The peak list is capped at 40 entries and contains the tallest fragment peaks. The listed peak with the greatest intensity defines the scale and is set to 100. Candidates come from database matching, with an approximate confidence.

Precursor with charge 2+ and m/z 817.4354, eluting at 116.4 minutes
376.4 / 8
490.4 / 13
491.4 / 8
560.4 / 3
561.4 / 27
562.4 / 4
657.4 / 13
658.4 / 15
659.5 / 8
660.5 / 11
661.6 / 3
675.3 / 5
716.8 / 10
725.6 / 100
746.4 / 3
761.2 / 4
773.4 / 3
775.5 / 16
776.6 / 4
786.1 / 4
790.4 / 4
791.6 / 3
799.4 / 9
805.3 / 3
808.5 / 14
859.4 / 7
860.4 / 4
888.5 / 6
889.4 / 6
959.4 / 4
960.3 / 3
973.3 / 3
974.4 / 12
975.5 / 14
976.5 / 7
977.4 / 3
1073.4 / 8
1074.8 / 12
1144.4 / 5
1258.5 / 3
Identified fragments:
376.4  y1 +K[+229.1629]
490.4  y2 +N
561.4  y3 +A
660.5  y4 +V
775.5  y5 +D
888.5  y6 +L
1074.8  y8 +DA
725.6  y11²⁺ +PDY
761.2  y12²⁺ +A
560.4  b5
675.3  b6 +D
746.4  b7 +A
859.4  b8 +L
974.4  b9 +D
1073.4  b10 +V
1144.4  b11 +A
1258.5  b12 +N
657.4  b6-H2O
808.5  p-H2O²⁺
562.4  y3 iso1
661.6  y4 iso1
776.6  y5 iso1
860.4  b8 iso1
Best hit: LAPDYDALDVANK[+229.1629]
How sure: 0.99
Modifications: a TMT 6/10/11-plex tag on K13 | Formula: C70[13C]4H117N16[15N]O24 | Calculated mass: 1632.8562 Da | Mass error: +0.0 ppm | Source protein: Large ribosomal subunit protein uL23 (Rpl23a, P62751) | Species: Mus musculus

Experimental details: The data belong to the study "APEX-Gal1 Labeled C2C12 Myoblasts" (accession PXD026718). Sample source (organism): Mus musculus. Recorded for this sample: strain: C2C12; material: myoblast cells; treatment: APEX-galectin-1 proximity labeling; extract: streptavidin enrichment of biotinylated proteins. The digestion used trypsin. Mass spectrometer Orbitrap Fusion, fragmentation CID. Fragment m/z values are accurate only to about 0.5.